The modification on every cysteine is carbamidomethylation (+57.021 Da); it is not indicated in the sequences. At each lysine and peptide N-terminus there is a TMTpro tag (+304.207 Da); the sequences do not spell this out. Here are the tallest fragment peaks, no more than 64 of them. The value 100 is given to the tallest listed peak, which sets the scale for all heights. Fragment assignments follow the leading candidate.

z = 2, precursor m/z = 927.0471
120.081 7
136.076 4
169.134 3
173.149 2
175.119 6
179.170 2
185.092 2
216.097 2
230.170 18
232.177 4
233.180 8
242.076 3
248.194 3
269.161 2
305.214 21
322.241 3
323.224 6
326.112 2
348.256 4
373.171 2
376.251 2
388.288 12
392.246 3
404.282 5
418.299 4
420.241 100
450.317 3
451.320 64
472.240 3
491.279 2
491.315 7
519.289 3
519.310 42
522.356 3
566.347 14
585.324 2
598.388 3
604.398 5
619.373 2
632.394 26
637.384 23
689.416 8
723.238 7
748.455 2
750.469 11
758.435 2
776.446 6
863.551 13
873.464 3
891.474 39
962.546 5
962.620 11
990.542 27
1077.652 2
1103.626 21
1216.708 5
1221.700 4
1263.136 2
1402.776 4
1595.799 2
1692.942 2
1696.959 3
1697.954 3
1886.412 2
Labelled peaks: whole tag (305.214); IGSD internal (373.171); a1+ (392.246); b1+ (420.241); y1+ (451.320); a2+ (491.315); b2+ (519.310); y2+ (566.347); a3+ (604.398); y3-H2O+ (619.373); b3+ (632.394); y3+ (637.384); b4+ (689.416); a5+ (748.455); y4+ (750.469); b5-H2O+ (758.435); b5+ (776.446); y5+ (863.551); b6-H2O+ (873.464); b6+ (891.474); a7+ (962.546); y6+ (962.620); b7+ (990.542); y7+ (1077.652); b8+ (1103.626); b9+ (1216.708); y9+ (1221.700); b11+ (1402.776)
Plausible peptides:
* DVIGSDVLLADK 0.99
Modifications: only the fixed ones | Chemical formula: C70[13C]14H143N15[15N]4O26 | Monoisotopic mass: 1852.0803 Da | Error: -0.3 ppm | Bond coverage: 11 of 11 | Protein match: TBC1 domain family member 25 (Tbc1d25, B1WBS1) | Taxon: Rattus norvegicus | Order taken from the database: none

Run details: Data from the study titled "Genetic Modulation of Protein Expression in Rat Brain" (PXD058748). The sample comes from Rattus norvegicus. Experimental condition: material: whole brain. Peptides were generated by digestion with trypsin. Spectra from Orbitrap Fusion, fragmentation method HCD.